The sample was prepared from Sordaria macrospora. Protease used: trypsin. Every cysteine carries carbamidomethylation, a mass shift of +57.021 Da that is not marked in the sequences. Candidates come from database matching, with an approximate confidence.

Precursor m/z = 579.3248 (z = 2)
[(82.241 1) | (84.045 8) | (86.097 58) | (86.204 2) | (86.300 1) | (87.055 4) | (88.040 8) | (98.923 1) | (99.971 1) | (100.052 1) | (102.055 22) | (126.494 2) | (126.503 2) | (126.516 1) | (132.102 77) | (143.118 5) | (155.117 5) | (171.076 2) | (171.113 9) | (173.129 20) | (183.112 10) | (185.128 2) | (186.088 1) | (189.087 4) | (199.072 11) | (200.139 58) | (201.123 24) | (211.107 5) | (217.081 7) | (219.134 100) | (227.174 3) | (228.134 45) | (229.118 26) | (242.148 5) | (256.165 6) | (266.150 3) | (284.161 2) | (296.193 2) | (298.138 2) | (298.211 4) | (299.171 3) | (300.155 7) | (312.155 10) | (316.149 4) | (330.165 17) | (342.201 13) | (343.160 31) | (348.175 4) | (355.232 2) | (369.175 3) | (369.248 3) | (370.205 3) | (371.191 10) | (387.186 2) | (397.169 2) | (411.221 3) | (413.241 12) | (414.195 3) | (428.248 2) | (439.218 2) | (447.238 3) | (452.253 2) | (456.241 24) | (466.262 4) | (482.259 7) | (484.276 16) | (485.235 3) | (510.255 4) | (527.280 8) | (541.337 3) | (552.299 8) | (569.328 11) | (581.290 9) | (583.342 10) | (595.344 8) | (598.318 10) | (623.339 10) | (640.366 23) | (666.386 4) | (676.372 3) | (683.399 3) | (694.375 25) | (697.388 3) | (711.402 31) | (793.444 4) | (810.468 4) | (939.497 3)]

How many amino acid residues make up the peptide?
Its length is 11 residues.

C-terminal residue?
That is leucine or isoleucine (L/I).

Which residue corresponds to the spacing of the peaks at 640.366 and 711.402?
Gap of 71.036 observed, consistent with residue mass 71.037 for alanine (A).

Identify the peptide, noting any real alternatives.
NLDLLAAVESL (confident, 99%)

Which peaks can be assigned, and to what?
219.134 y2+
132.102 y1+
200.139 a2+
86.097 L/I immonium
228.134 b2+
343.160 b3+
711.402 b7+
229.118 int LD
694.375 b7-NH3+
201.123 y2-H2O+
456.241 b4+
640.366 b6+
102.055 E immonium
330.165 y3-H2O+
342.201 int LDL
413.241 int DLLA
569.328 b5+
199.072 int ES-H2O
623.339 b6-NH3+
371.191 int AAVE
171.113 int AV
88.040 D immonium
552.299 b5-NH3+
84.045 E-H2O immonium
217.081 int ES
300.155 int AVE
256.165 int LAA
143.118 int AV-CO
211.107 b2-NH3+
242.148 int AAV
189.087 int ES-CO
87.055 a1+
316.149 int VES
298.211 int LLA
793.444 b8-NH3+
810.468 b8+
348.175 y3+
227.174 int LL
369.248 int LLAA
541.337 a5+
185.128 int LA
298.138 int VES-H2O
387.186 int AVES
428.248 a4+
439.218 b4-NH3+
355.232 int LAAV

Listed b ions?
b2, b3, b4, b5, b6, b7 and b8.